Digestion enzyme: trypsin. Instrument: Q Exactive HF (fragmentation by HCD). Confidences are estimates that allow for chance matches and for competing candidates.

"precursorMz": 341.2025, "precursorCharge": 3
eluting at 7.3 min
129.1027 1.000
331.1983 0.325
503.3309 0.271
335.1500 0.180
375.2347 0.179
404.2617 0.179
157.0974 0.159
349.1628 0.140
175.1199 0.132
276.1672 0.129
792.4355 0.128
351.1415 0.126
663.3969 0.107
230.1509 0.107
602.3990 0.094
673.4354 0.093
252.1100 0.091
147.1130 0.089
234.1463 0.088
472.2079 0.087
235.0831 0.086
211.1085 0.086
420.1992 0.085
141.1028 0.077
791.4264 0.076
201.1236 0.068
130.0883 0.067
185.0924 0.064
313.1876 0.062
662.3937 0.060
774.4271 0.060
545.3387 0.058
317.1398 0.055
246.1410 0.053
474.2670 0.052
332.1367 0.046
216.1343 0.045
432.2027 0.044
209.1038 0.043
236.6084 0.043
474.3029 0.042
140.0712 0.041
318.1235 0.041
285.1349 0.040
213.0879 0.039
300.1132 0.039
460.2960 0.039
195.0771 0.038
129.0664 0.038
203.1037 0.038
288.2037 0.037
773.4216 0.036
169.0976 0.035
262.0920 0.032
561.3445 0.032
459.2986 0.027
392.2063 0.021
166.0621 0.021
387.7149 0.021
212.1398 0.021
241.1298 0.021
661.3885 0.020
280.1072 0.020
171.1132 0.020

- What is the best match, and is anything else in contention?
  - PNHAVVTRK [almost certain]

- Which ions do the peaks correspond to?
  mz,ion
129.1027,y1-H2O
130.0883,y1-NH3
147.1130,y1
195.0771,b2-NH3
332.1367,b3-NH3
349.1628,b3
392.2063,a4
404.2617,y3
420.1992,b4
503.3309,y4
602.3990,y5
673.4354,y6

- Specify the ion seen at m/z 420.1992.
  The annotation at m/z 420.1992 is b4, which stands for the first 4 residues (PNHA), charge 1+.

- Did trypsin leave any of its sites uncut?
  The missed-cleavage count is 1, with no cut after R8.

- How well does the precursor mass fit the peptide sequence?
  From the calculated m/z, 341.2016, an error of +2.7 ppm follows.

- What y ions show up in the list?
  y1, y3, y4, y5 and y6.